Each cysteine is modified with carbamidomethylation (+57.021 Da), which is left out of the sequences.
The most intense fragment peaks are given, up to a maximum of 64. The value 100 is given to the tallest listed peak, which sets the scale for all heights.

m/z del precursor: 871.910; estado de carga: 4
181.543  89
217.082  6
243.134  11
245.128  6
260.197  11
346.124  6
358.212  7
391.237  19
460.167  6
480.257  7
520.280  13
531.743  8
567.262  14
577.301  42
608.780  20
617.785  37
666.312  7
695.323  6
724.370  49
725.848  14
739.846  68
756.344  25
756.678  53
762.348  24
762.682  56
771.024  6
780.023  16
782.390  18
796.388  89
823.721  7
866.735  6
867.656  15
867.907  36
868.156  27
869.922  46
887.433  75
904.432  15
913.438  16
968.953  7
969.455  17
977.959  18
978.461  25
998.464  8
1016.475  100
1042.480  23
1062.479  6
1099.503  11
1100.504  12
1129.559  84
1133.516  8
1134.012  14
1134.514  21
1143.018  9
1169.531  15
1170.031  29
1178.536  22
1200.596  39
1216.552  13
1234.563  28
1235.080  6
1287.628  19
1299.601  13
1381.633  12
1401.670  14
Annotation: 260.197 y2 +LK | 391.237 y3 +M | 520.280 y4 +E | 577.301 y5 +G | 724.370 y6 +F | 887.433 y7 +Y | 1016.475 y8 +E | 1129.559 y9 +L | 1200.596 y10 +A | 1287.628 y11 +S | 1401.670 y12 +N | 480.257 b5 | 1062.479 b10 | 531.743 b10^2+ | 1133.516 b11 +A | 567.262 b11^2+ | 1234.563 b12 +T | 617.785 b12^2+ | 666.312 b13^2+ +P | 739.846 b14^2+ +F | 796.388 b15^2+ +I | 869.922 b16^2+ +F | 913.438 b17^2+ +S | 977.959 b18^2+ +E | 1042.480 b19^2+ +E | 695.323 b19^3+ | 1099.503 b20^2+ +N | 1143.018 b21^2+ +S | 762.348 b21^3+ | 1178.536 b22^2+ +A | 1235.080 b23^2+ +L | 823.721 b23^3+ | 1299.601 b24^2+ +E | 866.735 b24^3+ | 998.464 y8-H2O | 1216.552 b12-H2O | 608.780 b12-H2O^2+ | 904.432 b17-H2O^2+ | 968.953 b18-H2O^2+ | 1134.012 b21-H2O^2+ | 1134.514 b21-NH3^2+ | 1169.531 b22-H2O^2+ | 1170.031 b22-NH3^2+ | 867.656 p-NH3^4+ | 217.082 internal SE | 243.134 internal LE | 245.128 internal PF | 346.124 internal SEE | 358.212 internal PFI | 460.167 internal SEEN | 762.682 b21^3+ 13C | 867.907 p-NH3^4+ 13C | 868.156 p-NH3^4+ 13C2 | 978.461 b18^2+ 13C
Suggested sequence: SAALHGLCHDATPFIFSEENSALEYFGEMLK, 99%
Elemental formula: C156H230N38O49S2; Share of listed intensity explained: 83%; Cleavages seen: 21 of 30; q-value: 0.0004; Protein's organism: Homo sapiens; Measured neutral mass: 3483.611 Da

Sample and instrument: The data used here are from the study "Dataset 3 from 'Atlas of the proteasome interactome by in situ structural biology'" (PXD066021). The biological source of the sample is Homo sapiens. SDA in situ photo-crosslinking, streptavidin pulldown of RPN11-tagged proteasomes, TEV elution, digestion, peptide SEC then SCX fractionation, Orbitrap Eclipse with FAIMS and BoxCar acquisition. Recorded for this sample: strain: HCT116; material: cells; genotype: RPN11 biotin-TEV tagged knock-in; treatment: in situ SDA UV crosslinking. Protein digestion was performed with trypsin. Instrument = Orbitrap Eclipse.